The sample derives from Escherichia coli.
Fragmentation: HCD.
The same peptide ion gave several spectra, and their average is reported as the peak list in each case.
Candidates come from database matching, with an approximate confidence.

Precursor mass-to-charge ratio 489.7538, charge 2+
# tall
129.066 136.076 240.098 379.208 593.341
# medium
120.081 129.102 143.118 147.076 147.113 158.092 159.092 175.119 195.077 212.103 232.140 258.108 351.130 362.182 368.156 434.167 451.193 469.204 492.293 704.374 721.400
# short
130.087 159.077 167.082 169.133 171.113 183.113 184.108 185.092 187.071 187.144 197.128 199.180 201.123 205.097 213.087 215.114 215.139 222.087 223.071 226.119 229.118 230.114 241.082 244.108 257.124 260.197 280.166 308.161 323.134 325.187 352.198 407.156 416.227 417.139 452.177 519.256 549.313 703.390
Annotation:
y_1 +R: 175.119
y_2 +G: 232.140
y_3 +F: 379.208
y_4 +I: 492.293
y_5 +T: 593.341
y_6 +Q: 721.400
b_2 +EQ: 258.108
y_1-17: 158.092
y_2-17: 215.114
y_3-17: 362.182
y_6-18: 703.390
y_6-17: 704.374
y_6-18^2+: 352.198
y_7-18^2+: 416.227
b_2-18: 240.098
b_2-17: 241.082
b_3-18: 368.156
b_4-18: 469.204
a_2: 230.114
internal TI-28: 187.144
internal TI-18: 197.128
internal FG: 205.097
internal TI: 215.139
internal QQ: 257.124
imm. F: 120.081
Putative peptide: EQQTIFGR - high, 99%
Molecular formula: C42H67N13O14
Protein: Deferrochelatase (efeB, P31545)
Location: 289-296
Organism: Escherichia coli